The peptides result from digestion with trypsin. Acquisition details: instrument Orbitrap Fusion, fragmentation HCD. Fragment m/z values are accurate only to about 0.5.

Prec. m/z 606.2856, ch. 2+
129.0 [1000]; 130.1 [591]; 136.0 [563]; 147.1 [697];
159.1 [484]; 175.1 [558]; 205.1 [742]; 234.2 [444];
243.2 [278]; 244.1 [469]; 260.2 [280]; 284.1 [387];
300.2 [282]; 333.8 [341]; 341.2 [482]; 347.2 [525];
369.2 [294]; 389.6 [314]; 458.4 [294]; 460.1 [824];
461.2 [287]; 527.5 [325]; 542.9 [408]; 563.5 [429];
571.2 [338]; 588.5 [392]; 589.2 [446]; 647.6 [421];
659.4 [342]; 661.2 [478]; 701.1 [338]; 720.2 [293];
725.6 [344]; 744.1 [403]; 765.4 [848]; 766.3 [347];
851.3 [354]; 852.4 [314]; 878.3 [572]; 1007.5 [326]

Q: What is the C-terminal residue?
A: Lysine, symbol K.

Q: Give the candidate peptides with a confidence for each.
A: FGELGM(+15.99)TPESK (99%)

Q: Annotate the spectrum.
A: 129.0 [y(1)-H2O], 147.1 [y(1)], 205.1 [b(2)], 234.2 [y(2)], 460.1 [y(4)], 461.2 [y(4) isotope], 765.4 [y(7)], 766.3 [y(7) isotope], 878.3 [y(8)], 1007.5 [y(9)]

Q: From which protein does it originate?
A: Trifunctional enzyme subunit alpha, mitochondrial (XELAEV_18028315mg, A0A974CZF0), residues 324 to 334 (not unique: other genes encoding it, 1).

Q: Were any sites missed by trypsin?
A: No, none.